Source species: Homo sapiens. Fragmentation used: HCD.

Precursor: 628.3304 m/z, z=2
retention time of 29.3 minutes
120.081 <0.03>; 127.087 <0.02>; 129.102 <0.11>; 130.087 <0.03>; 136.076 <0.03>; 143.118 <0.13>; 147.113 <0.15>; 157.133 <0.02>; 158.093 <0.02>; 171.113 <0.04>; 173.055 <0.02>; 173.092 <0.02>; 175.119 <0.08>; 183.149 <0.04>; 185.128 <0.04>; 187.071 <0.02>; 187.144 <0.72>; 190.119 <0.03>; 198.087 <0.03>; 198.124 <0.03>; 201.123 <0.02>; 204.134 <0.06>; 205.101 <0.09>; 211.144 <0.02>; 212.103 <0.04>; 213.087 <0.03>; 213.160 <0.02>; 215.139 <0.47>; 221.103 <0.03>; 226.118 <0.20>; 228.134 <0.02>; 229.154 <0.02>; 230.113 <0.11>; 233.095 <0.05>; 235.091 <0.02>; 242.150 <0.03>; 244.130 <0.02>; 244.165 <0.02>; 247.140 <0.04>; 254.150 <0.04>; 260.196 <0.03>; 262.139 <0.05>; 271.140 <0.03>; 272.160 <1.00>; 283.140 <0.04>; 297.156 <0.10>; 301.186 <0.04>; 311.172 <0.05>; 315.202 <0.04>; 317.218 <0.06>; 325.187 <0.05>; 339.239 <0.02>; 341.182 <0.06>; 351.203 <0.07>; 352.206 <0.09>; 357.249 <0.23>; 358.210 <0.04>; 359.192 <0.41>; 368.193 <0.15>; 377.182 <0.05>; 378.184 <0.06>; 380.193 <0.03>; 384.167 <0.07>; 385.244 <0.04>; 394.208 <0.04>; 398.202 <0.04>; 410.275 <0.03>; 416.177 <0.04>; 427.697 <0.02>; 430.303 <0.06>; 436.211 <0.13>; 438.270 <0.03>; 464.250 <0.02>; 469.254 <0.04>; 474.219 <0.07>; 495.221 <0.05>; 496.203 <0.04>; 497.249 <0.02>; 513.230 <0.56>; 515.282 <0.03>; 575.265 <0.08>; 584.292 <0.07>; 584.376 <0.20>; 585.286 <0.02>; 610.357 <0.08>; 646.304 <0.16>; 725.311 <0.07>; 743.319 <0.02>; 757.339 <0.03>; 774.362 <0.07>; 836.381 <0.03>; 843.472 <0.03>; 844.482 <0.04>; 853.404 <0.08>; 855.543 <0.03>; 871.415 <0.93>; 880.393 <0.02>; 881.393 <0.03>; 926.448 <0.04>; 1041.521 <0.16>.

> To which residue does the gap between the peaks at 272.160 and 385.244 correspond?
Delta = 113.084; match: leucine or isoleucine (L/I) (residue mass 113.084).

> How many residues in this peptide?
12 amino acid residues.

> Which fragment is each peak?
y1 at 147.113 | y2 at 262.139 | y3 at 359.192 | y4 at 474.219 | y5 at 575.265 | y6 at 646.304 | y7 at 774.362 | y8 at 871.415 | y8 2+ at 436.211 | y10 at 1041.521 | b2 at 215.139 | b3 at 272.160 | b4 at 385.244 | b6 at 610.357 | y1-H2O at 129.102 | y1-NH3 at 130.087 | y2-H2O at 244.130 | y3-H2O at 341.182 | y7-NH3 at 757.339 | y8-H2O at 853.404 | y8-NH3 2+ at 427.697 | b3-H2O at 254.150 | a2 at 187.144 | a3 at 244.165 | a4 at 357.249 | int. LG-CO at 143.118 | int. LG at 171.113 | int. AT at 173.092 | int. IP-CO at 183.149 | int. PQ-CO at 198.124 | int. IP at 211.144 | int. DP at 213.087 | int. PQ at 226.118 | int. PQA at 297.156 | int. PQAT at 398.202 | int. QATD at 416.177 | int. PQATD at 513.230

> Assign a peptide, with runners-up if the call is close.
TLGIPQATDPDK - almost certain

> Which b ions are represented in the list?
b2, b3, b4 and b6.

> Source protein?
E3 ubiquitin-protein ligase RNF213 (RNF213, Q63HN8), residues 2380 to 2391.